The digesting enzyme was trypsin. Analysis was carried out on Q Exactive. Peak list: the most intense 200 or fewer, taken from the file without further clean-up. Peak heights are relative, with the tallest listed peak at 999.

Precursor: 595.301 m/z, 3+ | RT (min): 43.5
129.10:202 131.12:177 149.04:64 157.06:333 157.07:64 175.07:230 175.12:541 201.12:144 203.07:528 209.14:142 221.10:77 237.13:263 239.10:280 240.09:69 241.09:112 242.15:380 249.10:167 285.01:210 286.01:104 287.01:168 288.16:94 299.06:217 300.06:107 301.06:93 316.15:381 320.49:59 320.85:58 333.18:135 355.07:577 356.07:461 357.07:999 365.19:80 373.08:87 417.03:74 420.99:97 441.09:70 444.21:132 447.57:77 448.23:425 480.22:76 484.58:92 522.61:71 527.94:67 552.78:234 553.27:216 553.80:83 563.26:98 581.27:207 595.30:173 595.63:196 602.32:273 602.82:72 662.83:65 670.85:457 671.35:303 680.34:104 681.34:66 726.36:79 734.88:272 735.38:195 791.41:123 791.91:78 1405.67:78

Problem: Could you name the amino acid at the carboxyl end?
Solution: Arginine (R).

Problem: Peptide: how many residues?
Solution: 14 residues long.

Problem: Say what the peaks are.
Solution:
a2	175.07
y1	175.12
b2	203.07
int HV-CO	209.14
int HV	237.13
int IQ	242.15
a3	288.16
b3	316.15
int QHV	365.19
b4	444.21
y3	448.23
y7-NH3++	480.22
y8++	552.78
a5	553.27
y4	563.26
b5	581.27
prec+++	595.30
prec+++ iso1	595.63
y9++	602.32
y9++ iso1	602.82
y10++	670.85
y10++ iso1	671.35
b6	680.34
b6 iso1	681.34
y11-NH3++	726.36
y11++	734.88
y11++ iso1	735.38
y12++	791.41
y12++ iso1	791.91

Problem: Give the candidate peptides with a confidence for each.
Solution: SDIQHVKQERDC[+57.0215]IR
Estimated probability: 99%

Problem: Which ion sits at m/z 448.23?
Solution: The peak at m/z 448.23 is the ion y3, which here means the last 3 residues (CIR), charge 1+.